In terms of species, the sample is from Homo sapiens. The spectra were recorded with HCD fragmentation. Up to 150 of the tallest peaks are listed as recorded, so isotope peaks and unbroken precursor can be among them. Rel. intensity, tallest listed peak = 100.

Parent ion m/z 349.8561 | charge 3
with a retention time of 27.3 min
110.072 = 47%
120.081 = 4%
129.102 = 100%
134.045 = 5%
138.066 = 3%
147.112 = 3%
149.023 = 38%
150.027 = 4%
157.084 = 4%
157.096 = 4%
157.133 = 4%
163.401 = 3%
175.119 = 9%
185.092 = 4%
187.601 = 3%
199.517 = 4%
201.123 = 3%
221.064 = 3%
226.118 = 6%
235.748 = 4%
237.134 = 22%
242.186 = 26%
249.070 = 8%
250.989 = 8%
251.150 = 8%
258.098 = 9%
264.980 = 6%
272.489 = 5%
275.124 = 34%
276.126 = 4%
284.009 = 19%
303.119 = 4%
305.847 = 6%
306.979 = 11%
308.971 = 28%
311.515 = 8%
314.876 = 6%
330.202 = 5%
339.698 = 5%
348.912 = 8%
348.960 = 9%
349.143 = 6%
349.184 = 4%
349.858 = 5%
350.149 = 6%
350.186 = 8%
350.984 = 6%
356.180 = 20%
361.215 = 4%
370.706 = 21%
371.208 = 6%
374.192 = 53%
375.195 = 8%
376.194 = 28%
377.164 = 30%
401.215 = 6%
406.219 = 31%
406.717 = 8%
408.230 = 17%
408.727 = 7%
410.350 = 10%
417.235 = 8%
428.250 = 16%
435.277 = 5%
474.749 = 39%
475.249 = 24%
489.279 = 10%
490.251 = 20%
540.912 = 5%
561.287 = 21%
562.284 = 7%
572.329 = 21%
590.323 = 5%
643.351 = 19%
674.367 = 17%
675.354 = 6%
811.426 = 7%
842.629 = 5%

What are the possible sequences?
VHHLALKDD [99%]

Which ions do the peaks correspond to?
mz,ion
110.072,immonium H
134.045,y1
187.601,b3²⁺
237.134,b2
249.070,y2
349.858,prec³⁺
356.180,b3-H2O
374.192,b3
375.195,b3 13C
377.164,y3
406.219,y7²⁺
406.717,y7²⁺ 13C
428.250,int(ALKD)
474.749,y8²⁺
475.249,y8²⁺ 13C
490.251,y4
561.287,y5
674.367,y6
811.426,y7

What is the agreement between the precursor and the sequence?
That is an error of -4.2 ppm, since the calculated m/z is 349.8576.

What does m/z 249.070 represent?
The ion y2 gives the peak at m/z 249.070; it corresponds to the last 2 residues (DD), charge 1+.